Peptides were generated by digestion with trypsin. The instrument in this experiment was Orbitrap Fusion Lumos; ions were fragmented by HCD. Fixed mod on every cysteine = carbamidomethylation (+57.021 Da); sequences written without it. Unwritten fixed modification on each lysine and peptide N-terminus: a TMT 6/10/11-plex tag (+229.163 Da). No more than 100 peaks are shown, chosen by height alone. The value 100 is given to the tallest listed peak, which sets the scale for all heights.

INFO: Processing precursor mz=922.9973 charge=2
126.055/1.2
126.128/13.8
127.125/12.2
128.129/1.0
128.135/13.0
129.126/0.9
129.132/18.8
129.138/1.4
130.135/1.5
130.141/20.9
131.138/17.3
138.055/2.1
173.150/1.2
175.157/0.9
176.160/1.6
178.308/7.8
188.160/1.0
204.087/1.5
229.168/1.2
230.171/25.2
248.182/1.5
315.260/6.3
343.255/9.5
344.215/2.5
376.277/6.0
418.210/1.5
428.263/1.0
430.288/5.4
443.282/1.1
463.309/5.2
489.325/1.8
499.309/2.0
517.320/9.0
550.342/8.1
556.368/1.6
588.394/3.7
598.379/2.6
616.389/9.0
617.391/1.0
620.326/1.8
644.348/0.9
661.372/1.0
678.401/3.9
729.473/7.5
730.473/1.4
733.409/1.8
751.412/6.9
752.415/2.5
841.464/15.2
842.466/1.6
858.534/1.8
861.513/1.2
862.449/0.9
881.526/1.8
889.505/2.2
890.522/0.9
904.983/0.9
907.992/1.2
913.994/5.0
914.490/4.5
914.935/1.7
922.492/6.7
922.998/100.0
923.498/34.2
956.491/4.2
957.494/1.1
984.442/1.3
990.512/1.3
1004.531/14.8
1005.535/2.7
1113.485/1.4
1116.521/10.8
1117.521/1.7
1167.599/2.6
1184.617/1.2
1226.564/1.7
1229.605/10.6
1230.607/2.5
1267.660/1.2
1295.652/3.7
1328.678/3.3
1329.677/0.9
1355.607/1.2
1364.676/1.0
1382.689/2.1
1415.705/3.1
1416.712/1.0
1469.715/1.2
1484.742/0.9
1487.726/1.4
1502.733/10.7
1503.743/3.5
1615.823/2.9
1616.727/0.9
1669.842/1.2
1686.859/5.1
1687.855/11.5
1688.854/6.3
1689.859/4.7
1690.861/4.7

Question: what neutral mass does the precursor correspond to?
Multiplying (m/z − 1.00728) by 2 gives a neutral mass of 1843.980 Da.

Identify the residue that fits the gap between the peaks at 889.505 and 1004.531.
Difference 115.026, in line with aspartate (D) (residue mass 115.027).

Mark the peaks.
126.128 reporter, 127.125 reporter, 128.129 reporter, 128.135 reporter, 129.126 reporter, 129.132 reporter, 129.138 reporter, 130.135 reporter, 130.141 reporter, 131.138 reporter, 230.171 whole tag, 315.260 a1, 343.255 b1, 376.277 y1, 430.288 b2, 463.309 y2, 489.325 a3, 499.309 b3-H2O, 517.320 b3, 550.342 y3, 588.394 a4, 598.379 b4-H2O, 616.389 b4, 617.391 b4 isotope, 661.372 y4-NH3, 678.401 y4, 729.473 b5, 730.473 b5 isotope, 841.464 y5, 842.466 y5 isotope, 861.513 a6, 889.505 b6, 913.994 parent-H2O++, 914.490 parent-H2O++ isotope, 922.998 parent++, 923.498 parent++ isotope, 956.491 y6, 957.494 y6 isotope, 1004.531 b7, 1005.535 b7 isotope, 1116.521 y7, 1117.521 y7 isotope, 1167.599 b8, 1229.605 y8, 1230.607 y8 isotope, 1267.660 a9, 1295.652 b9, 1328.678 y9, 1329.677 y9 isotope, 1364.676 b10-H2O, 1382.689 b10, 1415.705 y10, 1416.712 y10 isotope, 1469.715 b11, 1484.742 y11-H2O, 1502.733 y11, 1503.743 y11 isotope

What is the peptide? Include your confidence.
ISSVLCDYQSSK (secure, 99%)
Likely also present: NFEIEQNCFPYR (2+), giving 620.326 b3, 733.409 b4, 862.449 b5, 984.442 y7, 990.512 b6, 1113.485 y8, 1226.564 y9, 1355.607 y10